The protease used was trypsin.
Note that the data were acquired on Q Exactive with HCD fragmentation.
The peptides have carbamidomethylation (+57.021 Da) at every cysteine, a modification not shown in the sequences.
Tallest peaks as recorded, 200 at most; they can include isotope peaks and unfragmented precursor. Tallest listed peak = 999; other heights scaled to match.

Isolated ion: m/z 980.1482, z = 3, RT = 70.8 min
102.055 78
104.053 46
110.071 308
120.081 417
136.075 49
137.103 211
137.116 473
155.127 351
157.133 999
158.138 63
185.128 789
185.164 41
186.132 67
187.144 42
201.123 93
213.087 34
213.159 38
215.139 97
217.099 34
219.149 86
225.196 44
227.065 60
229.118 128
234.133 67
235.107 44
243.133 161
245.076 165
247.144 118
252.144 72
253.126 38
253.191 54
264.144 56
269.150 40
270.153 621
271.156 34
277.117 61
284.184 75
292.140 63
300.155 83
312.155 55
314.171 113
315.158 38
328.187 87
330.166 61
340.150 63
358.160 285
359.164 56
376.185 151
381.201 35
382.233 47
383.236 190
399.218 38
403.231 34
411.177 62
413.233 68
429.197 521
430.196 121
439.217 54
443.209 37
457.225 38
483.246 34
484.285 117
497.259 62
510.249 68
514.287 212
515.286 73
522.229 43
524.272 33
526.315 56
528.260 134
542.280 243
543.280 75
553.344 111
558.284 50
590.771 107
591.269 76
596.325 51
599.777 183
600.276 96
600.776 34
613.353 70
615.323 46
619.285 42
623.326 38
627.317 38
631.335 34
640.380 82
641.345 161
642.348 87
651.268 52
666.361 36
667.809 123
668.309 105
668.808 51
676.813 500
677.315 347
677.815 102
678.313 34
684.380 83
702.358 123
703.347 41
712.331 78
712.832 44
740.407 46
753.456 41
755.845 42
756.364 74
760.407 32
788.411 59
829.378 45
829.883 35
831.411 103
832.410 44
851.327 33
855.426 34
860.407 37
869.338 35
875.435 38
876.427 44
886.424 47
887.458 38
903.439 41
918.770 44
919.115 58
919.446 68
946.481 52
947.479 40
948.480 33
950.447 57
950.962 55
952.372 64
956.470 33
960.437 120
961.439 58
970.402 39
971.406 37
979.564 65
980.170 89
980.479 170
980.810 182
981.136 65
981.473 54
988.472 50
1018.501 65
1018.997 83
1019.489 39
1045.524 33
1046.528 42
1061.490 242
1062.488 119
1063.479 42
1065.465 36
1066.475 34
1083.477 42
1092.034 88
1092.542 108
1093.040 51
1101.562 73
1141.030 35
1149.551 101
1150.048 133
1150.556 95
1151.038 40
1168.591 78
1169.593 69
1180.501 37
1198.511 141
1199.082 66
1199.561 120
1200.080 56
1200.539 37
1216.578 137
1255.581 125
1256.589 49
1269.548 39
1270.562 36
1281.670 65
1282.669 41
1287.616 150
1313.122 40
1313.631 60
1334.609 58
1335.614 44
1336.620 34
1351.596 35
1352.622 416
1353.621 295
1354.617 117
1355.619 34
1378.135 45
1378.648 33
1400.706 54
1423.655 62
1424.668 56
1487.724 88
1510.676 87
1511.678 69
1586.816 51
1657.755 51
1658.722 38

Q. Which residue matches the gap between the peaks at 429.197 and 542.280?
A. Delta = 113.083; match: leucine or isoleucine (L/I) (residue mass 113.084).

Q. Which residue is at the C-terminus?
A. That is lysine (K).

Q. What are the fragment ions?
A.
| m/z | ion |
|---|---|
| 155.127 | y1 +K(+8.01) |
| 270.153 | y2 +D |
| 383.236 | y3 +I |
| 484.285 | y4 +T |
| 615.323 | y5 +M |
| 702.358 | y6 +S |
| 960.437 | y8 +EE |
| 1061.490 | y9 +T |
| 599.777 | y10²⁺ +H |
| 1255.581 | y11 +G |
| 1352.622 | y12 +P |
| 676.813 | y12²⁺ |
| 1423.655 | y13 +A |
| 712.331 | y13²⁺ |
| 1510.676 | y14 +S |
| 755.845 | y14²⁺ |
| 1657.755 | y15 +F |
| 829.378 | y15²⁺ |
| 950.447 | y17²⁺ +EL |
| 1018.501 | y18²⁺ +K(+8.01) |
| 1092.034 | y19²⁺ +F |
| 1149.551 | y20²⁺ +D |
| 1199.082 | y21²⁺ +V |
| 1313.122 | y23²⁺ +DL |
| 918.770 | y24³⁺ +E |
| 956.470 | y25³⁺ +L |
| 185.128 | b2 +AL |
| 314.171 | b3 +E |
| 429.197 | b4 +D |
| 542.280 | b5 +L |
| 641.345 | b6 +V |
| 903.439 | b8 +DF |
| 1168.591 | b10 +K(+8.01)E |
| 1281.670 | b11 +L |
| 1586.816 | b14 +FSA |
| 137.116 | y1-H2O |
| 252.144 | y2-H2O |
| 253.126 | y2-NH3 |
| 234.133 | y4-NH3²⁺ |
| 590.771 | y10-H2O²⁺ |
| 619.285 | y11-H2O²⁺ |
| 1334.609 | y12-H2O |
| 667.809 | y12-H2O²⁺ |
| 1141.030 | y20-NH3²⁺ |
| 524.272 | b5-H2O |
| 1045.524 | b19-H2O²⁺ |
| 157.133 | a2 |
| 514.287 | a5 |
| 613.353 | a6 |
| 185.164 | internal-LV-CO |
| 187.144 | internal-TI-CO |
| 201.123 | internal-DL-CO |
| 213.159 | internal-LV |
| 215.139 | internal-TI |
| 217.099 | internal-FS-H2O |
| 227.065 | internal-ED-H2O |
| 229.118 | internal-DL |
| 235.107 | internal-FS |
| 243.133 | internal-LE |
| 245.076 | internal-ED |
| 284.184 | internal-FK(+8.01) |
| 292.140 | internal-PGH |
| 312.155 | internal-TID-H2O |
| 328.187 | internal-DLV |
| 330.166 | internal-TID |
| 340.150 | internal-LED-H2O |
| 358.160 | internal-LED |
| 443.209 | internal-DLVD |
| 457.225 | internal-EDLV |
| 522.229 | internal-PGHTE |
| 651.268 | internal-PGHTEE |
| 102.055 | immonium E |
| 104.053 | immonium M |
| 110.071 | immonium H |
| 120.081 | immonium F |
| 158.138 | a2 M+1 |
| 186.132 | b2 M+1 |
| 271.156 | y2 M+1 |
| 359.164 | internal-LED M+1 |
| 430.196 | b4 M+1 |
| 515.286 | a5 M+1 |
| 543.280 | b5 M+1 |
| 591.269 | y10-H2O²⁺ M+1 |
| 600.276 | y10²⁺ M+1 |
| 600.776 | y10²⁺ M+2 |
| 642.348 | b6 M+1 |
| 668.309 | y12-H2O²⁺ M+1 |
| 668.808 | y12-H2O²⁺ M+2 |
| 677.315 | y12²⁺ M+1 |
| 677.815 | y12²⁺ M+2 |
| 678.313 | y12²⁺ M+3 |
| 712.832 | y13²⁺ M+1 |
| 829.883 | y15²⁺ M+1 |
| 961.439 | y8 M+1 |
| 1018.997 | y18²⁺ M+1 |
| 1062.488 | y9 M+1 |
| 1092.542 | y19²⁺ M+1 |
| 1093.040 | y19²⁺ M+2 |
| 1150.048 | y20²⁺ M+1 |
| 1150.556 | y20²⁺ M+2 |
| 1169.593 | b10 M+1 |
| 1256.589 | y11 M+1 |
| 1282.669 | b11 M+1 |
| 1313.631 | y23²⁺ M+1 |
| 1335.614 | y12-H2O M+1 |
| 1336.620 | y12-H2O M+2 |
| 1353.621 | y12 M+1 |
| 1354.617 | y12 M+2 |
| 1355.619 | y12 M+3 |
| 1424.668 | y13 M+1 |
| 1511.678 | y14 M+1 |

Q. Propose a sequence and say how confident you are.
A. ALEDLVDFK(+8.01)ELFSAPGHTEESMTIDK(+8.01)
Conf.: 0.99